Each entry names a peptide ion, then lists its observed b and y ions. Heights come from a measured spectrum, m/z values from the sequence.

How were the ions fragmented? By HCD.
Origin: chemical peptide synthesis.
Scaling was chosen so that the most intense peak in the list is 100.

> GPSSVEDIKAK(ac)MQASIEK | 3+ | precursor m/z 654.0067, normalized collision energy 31
m/z 147.11 intensidad 58.01 [y1], m/z 155.08 intensidad 58.98 [b2], m/z 242.11 intensidad 33.01 [b3],
m/z 276.16 intensidad 26.00 [y2], m/z 329.15 intensidad 9.00 [b4], m/z 476.27 intensidad 12.00 [y4],
m/z 547.31 intensidad 9.00 [y5], m/z 588.33 intensidad 36.01 [y10++], m/z 644.87 intensidad 74.02 [y11++],
m/z 675.37 intensidad 10.00 [y6], m/z 702.38 intensidad 32.01 [y12++], m/z 766.90 intensidad 87.99 [y13++],
m/z 806.41 intensidad 38.99 [y7], m/z 816.44 intensidad 43.99 [y14++], m/z 859.95 intensidad 70.02 [y15++],
m/z 903.47 intensidad 100.00 [y16++], m/z 976.51 intensidad 31.01 [y8], m/z 1047.55 intensidad 64.99 [y9],
m/z 1175.65 intensidad 28.00 [y10]

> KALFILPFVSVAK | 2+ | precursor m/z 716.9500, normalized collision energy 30
m/z 147.11 intensidad 24.00 [y1], m/z 200.14 intensidad 16.00 [b2], m/z 218.15 intensidad 37.01 [y2],
m/z 313.22 intensidad 22.00 [b3], m/z 317.22 intensidad 5.00 [y3], m/z 404.25 intensidad 17.00 [y4],
m/z 460.29 intensidad 27.00 [b4], m/z 503.32 intensidad 3.00 [y5], m/z 558.84 intensidad 4.00 [b10++],
m/z 573.38 intensidad 36.01 [b5], m/z 686.46 intensidad 43.99 [b6], m/z 747.44 intensidad 100.00 [y7],
m/z 860.52 intensidad 52.98 [y8], m/z 930.58 intensidad 6.00 [b8], m/z 973.61 intensidad 37.01 [y9],
m/z 1029.65 intensidad 10.00 [b9], m/z 1116.68 intensidad 9.00 [b10], m/z 1120.68 intensidad 36.01 [y10],
m/z 1215.75 intensidad 4.00 [b11], m/z 1233.76 intensidad 26.00 [y11], m/z 1286.79 intensidad 5.00 [b12],
m/z 1304.80 intensidad 18.01 [y12]

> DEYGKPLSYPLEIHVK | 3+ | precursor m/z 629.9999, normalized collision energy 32
m/z 147.11 intensidad 10.00 [y1], m/z 245.08 intensidad 48.00 [b2], m/z 246.18 intensidad 9.00 [y2],
m/z 383.24 intensidad 26.00 [y3], m/z 408.14 intensidad 6.00 [b3], m/z 418.26 intensidad 100.00 [y7++],
m/z 465.16 intensidad 6.00 [b4], m/z 496.32 intensidad 18.99 [y4], m/z 499.79 intensidad 7.00 [y8++],
m/z 593.26 intensidad 3.00 [b5], m/z 625.37 intensidad 35.01 [y5], m/z 648.37 intensidad 11.00 [y11++],
m/z 712.42 intensidad 3.00 [y12++], m/z 738.45 intensidad 32.01 [y6], m/z 740.93 intensidad 8.00 [y13++],
m/z 803.39 intensidad 4.00 [b7], m/z 822.46 intensidad 14.00 [y14++], m/z 835.50 intensidad 87.01 [y7],
m/z 890.43 intensidad 21.00 [b8], m/z 998.57 intensidad 6.00 [y8], m/z 1053.49 intensidad 13.00 [b9],
m/z 1085.60 intensidad 9.00 [y9], m/z 1198.68 intensidad 2.00 [y10], m/z 1295.74 intensidad 13.00 [y11]

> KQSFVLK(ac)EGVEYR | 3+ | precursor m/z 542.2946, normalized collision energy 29
m/z 175.12 intensidad 6.00 [y1], m/z 257.16 intensidad 3.00 [b2], m/z 283.65 intensidad 2.00 [y4++],
m/z 338.18 intensidad 26.00 [y2], m/z 344.19 intensidad 2.00 [b3], m/z 437.26 intensidad 8.00 [b7++],
m/z 461.74 intensidad 16.00 [y7++], m/z 467.22 intensidad 29.00 [y3], m/z 491.26 intensidad 10.00 [b4],
m/z 501.78 intensidad 2.00 [b8++], m/z 518.28 intensidad 8.00 [y8++], m/z 530.30 intensidad 2.00 [b9++],
m/z 566.29 intensidad 13.00 [y4], m/z 590.33 intensidad 37.99 [b5], m/z 623.31 intensidad 96.00 [y5],
m/z 703.41 intensidad 36.01 [b6], m/z 752.36 intensidad 100.00 [y6], m/z 873.52 intensidad 13.00 [b7],
m/z 922.46 intensidad 26.00 [y7], m/z 1002.56 intensidad 3.00 [b8], m/z 1035.55 intensidad 5.00 [y8],
m/z 1059.58 intensidad 4.00 [b9]

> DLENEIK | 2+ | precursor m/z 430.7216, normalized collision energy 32
m/z 147.11 intensidad 38.45 [y1], m/z 229.12 intensidad 20.51 [b2], m/z 260.20 intensidad 41.02 [y2],
m/z 389.24 intensidad 7.69 [y3], m/z 503.28 intensidad 33.33 [y4], m/z 632.33 intensidad 100.00 [y5]

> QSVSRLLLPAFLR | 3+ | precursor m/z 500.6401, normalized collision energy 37
m/z 175.12 intensidad 21.00 [y1], m/z 216.10 intensidad 1.00 [b2], m/z 288.20 intensidad 5.00 [y2],
m/z 302.18 intensidad 18.99 [y5++], m/z 435.27 intensidad 15.00 [y3], m/z 506.31 intensidad 31.01 [y4],
m/z 558.30 intensidad 2.00 [b5], m/z 593.38 intensidad 8.00 [y10++], m/z 603.36 intensidad 100.00 [y5],
m/z 642.91 intensidad 16.00 [y11++], m/z 671.38 intensidad 3.00 [b6], m/z 686.43 intensidad 18.01 [y12++],
m/z 716.45 intensidad 10.00 [y6], m/z 784.47 intensidad 8.00 [b7], m/z 829.53 intensidad 4.00 [y7],
m/z 897.55 intensidad 4.00 [b8], m/z 942.61 intensidad 3.00 [y8]

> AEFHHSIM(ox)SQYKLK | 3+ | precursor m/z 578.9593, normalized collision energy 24
m/z 147.11 intensidad 18.52 [y1], m/z 201.09 intensidad 37.04 [b2], m/z 260.20 intensidad 7.41 [y2],
m/z 355.16 intensidad 3.70 [b6++], m/z 388.29 intensidad 3.70 [y3], m/z 411.70 intensidad 14.82 [b7++],
m/z 457.24 intensidad 22.22 [y7++], m/z 485.21 intensidad 51.86 [b4], m/z 551.36 intensidad 7.41 [y4],
m/z 557.30 intensidad 22.22 [y9++], m/z 592.76 intensidad 7.41 [b10++], m/z 625.83 intensidad 37.04 [y10++],
m/z 694.36 intensidad 29.64 [y11++], m/z 709.31 intensidad 11.11 [b6], m/z 738.34 intensidad 18.52 [b12++],
m/z 766.45 intensidad 29.64 [y6], m/z 767.90 intensidad 100.00 [y12++], m/z 794.88 intensidad 22.22 [b13++],
m/z 832.42 intensidad 7.41 [y13++], m/z 913.48 intensidad 22.22 [y7]

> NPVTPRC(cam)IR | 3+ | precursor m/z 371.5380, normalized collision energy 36
m/z 175.12 intensidad 30.00 [y1], m/z 288.20 intensidad 9.00 [y2], m/z 302.67 intensidad 5.00 [y4++],
m/z 351.20 intensidad 100.00 [y5++], m/z 401.72 intensidad 18.99 [y6++], m/z 448.23 intensidad 25.00 [y3],
m/z 451.26 intensidad 30.00 [y7++], m/z 499.78 intensidad 12.00 [y8++], m/z 701.39 intensidad 3.00 [y5]

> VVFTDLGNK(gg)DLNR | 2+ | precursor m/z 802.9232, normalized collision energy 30
m/z 175.12 intensidad 12.00 [y1], m/z 199.14 intensidad 50.00 [b2], m/z 289.16 intensidad 9.00 [y2],
m/z 346.21 intensidad 13.00 [b3], m/z 402.25 intensidad 18.99 [y3], m/z 437.23 intensidad 2.00 [y6++],
m/z 447.26 intensidad 3.00 [b4], m/z 465.74 intensidad 3.00 [y7++], m/z 517.27 intensidad 20.00 [y4],
m/z 522.28 intensidad 11.00 [y8++], m/z 562.29 intensidad 9.00 [b5], m/z 579.80 intensidad 7.00 [y9++],
m/z 630.32 intensidad 16.00 [y10++], m/z 703.85 intensidad 38.99 [y11++], m/z 753.39 intensidad 5.00 [y12++],
m/z 759.41 intensidad 15.00 [y5], m/z 873.45 intensidad 21.00 [y6], m/z 930.48 intensidad 100.00 [y7],
m/z 1043.56 intensidad 41.99 [y8], m/z 1088.57 intensidad 2.00 [b9], m/z 1158.59 intensidad 39.99 [y9],
m/z 1203.60 intensidad 2.00 [b10], m/z 1259.63 intensidad 37.01 [y10], m/z 1406.70 intensidad 32.01 [y11]

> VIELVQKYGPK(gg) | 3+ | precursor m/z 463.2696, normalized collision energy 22
m/z 179.61 intensidad 2.00 [y2++], m/z 213.16 intensidad 58.98 [b2], m/z 261.16 intensidad 6.00 [y1],
m/z 342.20 intensidad 23.00 [b3], m/z 353.70 intensidad 2.00 [y5++], m/z 358.21 intensidad 25.00 [y2],
m/z 415.23 intensidad 17.00 [y3], m/z 417.73 intensidad 11.00 [y6++], m/z 455.29 intensidad 11.00 [b4],
m/z 467.26 intensidad 38.99 [y7++], m/z 515.80 intensidad 2.00 [b9++], m/z 523.80 intensidad 21.00 [y8++],
m/z 554.35 intensidad 3.00 [b5], m/z 578.29 intensidad 17.00 [y4], m/z 588.32 intensidad 100.00 [y9++],
m/z 644.87 intensidad 30.00 [y10++], m/z 682.41 intensidad 4.00 [b6], m/z 706.39 intensidad 21.00 [y5],
m/z 810.51 intensidad 4.00 [b7], m/z 834.45 intensidad 30.00 [y6], m/z 933.52 intensidad 18.01 [y7],
m/z 1030.59 intensidad 3.00 [b9], m/z 1046.60 intensidad 3.00 [y8]

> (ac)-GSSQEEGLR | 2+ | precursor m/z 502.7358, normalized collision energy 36
m/z 175.12 intensidad 56.98 [y1], m/z 187.07 intensidad 15.00 [b2], m/z 288.20 intensidad 6.00 [y2],
m/z 345.22 intensidad 50.00 [y3], m/z 474.27 intensidad 54.00 [y4], m/z 531.20 intensidad 4.00 [b5],
m/z 603.31 intensidad 100.00 [y5], m/z 731.37 intensidad 41.99 [y6], m/z 818.40 intensidad 20.00 [y7]